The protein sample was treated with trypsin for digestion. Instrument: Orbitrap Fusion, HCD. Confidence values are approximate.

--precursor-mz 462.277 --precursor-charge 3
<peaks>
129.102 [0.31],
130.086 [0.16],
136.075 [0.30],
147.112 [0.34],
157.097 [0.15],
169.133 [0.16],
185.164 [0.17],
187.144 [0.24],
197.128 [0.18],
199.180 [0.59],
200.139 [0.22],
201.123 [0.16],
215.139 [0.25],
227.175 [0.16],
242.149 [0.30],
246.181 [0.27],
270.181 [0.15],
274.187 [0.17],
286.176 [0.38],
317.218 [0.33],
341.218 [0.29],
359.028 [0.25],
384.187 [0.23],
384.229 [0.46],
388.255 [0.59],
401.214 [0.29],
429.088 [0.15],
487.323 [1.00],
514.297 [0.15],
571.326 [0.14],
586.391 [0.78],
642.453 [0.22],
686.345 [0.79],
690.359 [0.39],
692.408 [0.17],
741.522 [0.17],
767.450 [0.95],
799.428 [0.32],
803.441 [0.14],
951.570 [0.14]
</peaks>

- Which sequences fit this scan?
  KTGNIGDIVVAAVK - very high

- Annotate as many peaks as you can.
  129.102: y1-18, 130.086: y1-17, 147.112: y1, 242.149: int VAA, 246.181: y2, 270.181: int VVA, 317.218: y3, 341.218: int VVAA, 384.187: b4-17, 388.255: y4, 401.214: b4, 487.323: y5, 514.297: b5, 586.391: y6, 686.345: b7, 799.428: b8

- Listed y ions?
  y1, y2, y3, y4, y5 and y6.

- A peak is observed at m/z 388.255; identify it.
  The signal at m/z 388.255 corresponds to y4, namely the last 4 residues (AAVK), charge 1+.